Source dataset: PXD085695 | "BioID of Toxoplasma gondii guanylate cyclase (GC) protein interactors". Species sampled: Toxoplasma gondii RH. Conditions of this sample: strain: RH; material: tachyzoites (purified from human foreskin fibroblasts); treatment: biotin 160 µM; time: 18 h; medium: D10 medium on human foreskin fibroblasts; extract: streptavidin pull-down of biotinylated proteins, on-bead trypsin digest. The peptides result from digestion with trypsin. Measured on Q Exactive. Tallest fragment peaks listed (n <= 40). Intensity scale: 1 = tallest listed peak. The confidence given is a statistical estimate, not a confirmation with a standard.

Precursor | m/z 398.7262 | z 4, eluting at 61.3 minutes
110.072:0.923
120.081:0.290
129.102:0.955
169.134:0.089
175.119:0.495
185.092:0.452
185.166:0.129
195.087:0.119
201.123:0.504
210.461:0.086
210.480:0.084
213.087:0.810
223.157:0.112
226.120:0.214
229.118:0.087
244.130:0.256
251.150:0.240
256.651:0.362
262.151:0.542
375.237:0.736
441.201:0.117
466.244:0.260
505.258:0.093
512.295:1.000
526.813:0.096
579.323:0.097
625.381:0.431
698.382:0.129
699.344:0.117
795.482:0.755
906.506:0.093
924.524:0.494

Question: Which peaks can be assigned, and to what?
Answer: y1 +R (175.119) | y2 +S (262.151) | y3 +I (375.237) | y4 +H (512.295) | y4²⁺ (256.651) | y5 +L (625.381) | y7 +GL (795.482) | y8 +E (924.524) | y9²⁺ +K (526.813) | y12²⁺ +DLD (698.382) | y8-H2O (906.506) | a2 (169.134) | internal-PD-CO (185.092) | internal-IS (201.123) | internal-PD (213.087) | internal-LH-CO (223.157) | internal-DL (229.118) | internal-DK (244.130) | internal-LH (251.150) | internal-PDLD (441.201) | immonium H (110.072)

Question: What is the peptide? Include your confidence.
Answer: VPDLDKEGLLHISR (prob. 0.99)

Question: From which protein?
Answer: S1 RNA-binding domain containing protein (BN1205_009410, B9PVI9), residues 51 to 64.